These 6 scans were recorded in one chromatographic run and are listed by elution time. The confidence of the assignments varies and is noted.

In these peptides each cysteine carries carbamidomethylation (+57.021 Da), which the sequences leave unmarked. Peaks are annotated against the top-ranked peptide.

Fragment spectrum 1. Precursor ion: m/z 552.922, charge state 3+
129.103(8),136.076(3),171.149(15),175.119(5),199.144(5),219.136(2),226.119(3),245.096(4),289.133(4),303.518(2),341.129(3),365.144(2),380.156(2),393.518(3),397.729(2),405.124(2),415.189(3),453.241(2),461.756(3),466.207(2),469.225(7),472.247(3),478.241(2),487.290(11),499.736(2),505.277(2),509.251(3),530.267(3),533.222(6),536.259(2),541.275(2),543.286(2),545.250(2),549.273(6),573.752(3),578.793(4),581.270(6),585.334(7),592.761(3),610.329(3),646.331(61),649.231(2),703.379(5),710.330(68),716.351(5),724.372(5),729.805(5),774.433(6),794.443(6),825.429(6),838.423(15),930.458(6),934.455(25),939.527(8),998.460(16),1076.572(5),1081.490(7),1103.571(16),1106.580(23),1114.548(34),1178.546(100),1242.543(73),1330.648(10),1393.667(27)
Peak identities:
175.12	y1
466.21	y4
710.33	y6
838.42	y7
998.46	y8
499.74	y8++
1242.54	y10
729.81	y12++
199.14	b2
646.33	y6-CH4SO
934.46	y8-CH4SO
1081.49	y9-CH4SO
1178.55	y10-CH4SO
171.15	a2
405.12	int PM[+15.9949]C
533.22	int PM[+15.9949]CK
First choice: VVTDPM[+15.9949]CKPFSM[+15.9949]GR
Confidence: 99%
Other contenders: none
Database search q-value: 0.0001
Source protein: Glycerol-3-phosphate acyltransferase, chloroplastic (CHLRE_02g143000v5, A0A2K3E3Z9)

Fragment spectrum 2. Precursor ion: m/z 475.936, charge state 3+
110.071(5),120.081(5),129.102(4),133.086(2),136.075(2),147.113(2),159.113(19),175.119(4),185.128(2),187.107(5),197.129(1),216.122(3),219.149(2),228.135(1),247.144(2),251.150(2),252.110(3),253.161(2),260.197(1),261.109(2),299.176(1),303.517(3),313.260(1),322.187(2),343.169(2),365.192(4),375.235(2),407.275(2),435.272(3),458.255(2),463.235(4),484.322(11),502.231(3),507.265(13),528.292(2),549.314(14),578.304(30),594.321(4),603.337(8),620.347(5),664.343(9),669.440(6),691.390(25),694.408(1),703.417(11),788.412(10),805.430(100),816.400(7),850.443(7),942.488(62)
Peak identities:
175.12	y1
507.27	y4
578.30	y5
691.39	y6
805.43	y7
942.49	y8
528.29	y9++
620.35	y11++
187.11	b2
343.17	y3-NH3
788.41	y7-NH3
463.24	y8-NH3++
159.11	a2
185.13	int LA
228.14	int NI
251.15	int IH
252.11	int HN
322.19	int AIH
365.19	int IHN
435.27	int LAIH
110.07	imm(H)
120.08	imm(F)
First choice: SVLAIHNIAFQGR
Confidence: 99%
Other contenders: none
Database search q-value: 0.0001

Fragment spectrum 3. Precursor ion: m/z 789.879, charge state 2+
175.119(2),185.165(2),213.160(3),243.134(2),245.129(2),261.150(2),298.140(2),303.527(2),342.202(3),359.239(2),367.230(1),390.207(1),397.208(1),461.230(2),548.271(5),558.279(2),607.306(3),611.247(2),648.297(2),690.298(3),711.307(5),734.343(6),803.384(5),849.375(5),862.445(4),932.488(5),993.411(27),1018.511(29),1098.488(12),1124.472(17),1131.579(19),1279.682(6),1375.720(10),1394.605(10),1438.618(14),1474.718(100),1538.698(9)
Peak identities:
461.23	y5
548.27	y6
734.34	y7
849.38	y8
993.41	y10
1124.47	y11
213.16	b2
342.20	b3
185.17	a2
First choice: VLELMGSDWSEAGGK
Confidence: 99%
Other contenders: none
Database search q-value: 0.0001
Source protein: Peptidase M20 dimerisation domain-containing protein (CHLRE_12g508500v5, A8IKB4)

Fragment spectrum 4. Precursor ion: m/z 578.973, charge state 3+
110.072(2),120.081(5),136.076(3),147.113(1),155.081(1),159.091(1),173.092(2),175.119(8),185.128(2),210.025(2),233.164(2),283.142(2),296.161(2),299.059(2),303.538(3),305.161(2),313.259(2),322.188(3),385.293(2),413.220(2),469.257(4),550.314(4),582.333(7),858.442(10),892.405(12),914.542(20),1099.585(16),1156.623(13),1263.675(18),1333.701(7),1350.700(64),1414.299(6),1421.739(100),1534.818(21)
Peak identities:
175.12	y1
914.54	y7
1263.68	y10
1350.70	y11
1421.74	y12
1534.82	y13
296.16	b3-H2O
173.09	a2
185.13	int AL
120.08	imm(F)
First choice: EALASFSDDRLLLER
Confidence: 90%
Other contenders: none
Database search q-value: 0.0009
Source protein: Uncharacterized protein (CHLRE_06g278098v5, A0A2K3DNT9)

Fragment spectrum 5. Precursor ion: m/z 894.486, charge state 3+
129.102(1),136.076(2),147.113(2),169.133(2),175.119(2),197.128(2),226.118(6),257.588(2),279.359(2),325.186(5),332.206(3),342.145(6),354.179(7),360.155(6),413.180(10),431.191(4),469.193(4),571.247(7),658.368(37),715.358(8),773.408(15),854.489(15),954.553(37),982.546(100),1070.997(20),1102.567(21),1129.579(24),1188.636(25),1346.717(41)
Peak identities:
147.11	y1
658.37	b5
854.49	b7
982.55	b8
129.10	y1-H2O
175.12	b3-H2O++
954.55	a8
169.13	int PV-CO
197.13	int PV
226.12	int QP
325.19	int QPV
354.18	int QPQ
136.08	imm(Y)
First choice: RPIYQPVQPQQPVFLNLSQVSDK
Confidence: 60%
Other contenders: other (40%)

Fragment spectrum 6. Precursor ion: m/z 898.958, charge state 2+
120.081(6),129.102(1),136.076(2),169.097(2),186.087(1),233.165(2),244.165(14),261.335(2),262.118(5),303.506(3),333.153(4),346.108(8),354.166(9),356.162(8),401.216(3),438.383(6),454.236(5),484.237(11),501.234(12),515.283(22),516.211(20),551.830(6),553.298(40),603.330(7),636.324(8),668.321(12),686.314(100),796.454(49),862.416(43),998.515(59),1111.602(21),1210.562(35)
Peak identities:
244.17	y2
515.28	y5
796.45	y8
998.52	y10
1111.60	y11
354.17	b3
501.23	b4
686.31	b6
129.10	y1-H2O
169.10	int PA
186.09	int NA
262.12	int FN
553.30	int PALGVD
120.08	imm(F)
First choice: [-17.0265]-QELFNALSDPALGVDPK
Confidence: 90%
Other contenders: none
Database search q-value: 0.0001
Source protein: Uncharacterized protein (CHLRE_17g705000v5, A8IPQ9)

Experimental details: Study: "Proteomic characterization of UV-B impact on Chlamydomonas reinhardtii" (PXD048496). The origin of the sample is Chlamydomonas reinhardtii. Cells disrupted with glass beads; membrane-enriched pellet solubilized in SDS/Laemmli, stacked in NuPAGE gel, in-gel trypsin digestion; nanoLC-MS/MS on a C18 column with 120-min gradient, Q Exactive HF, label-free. Recorded for this sample: material: cells, membrane-enriched pellet; treatment: control (UV-B blocked); time: 16 h; medium: High Salt Medium. The sample was digested using trypsin. Which instrument? Q Exactive HF.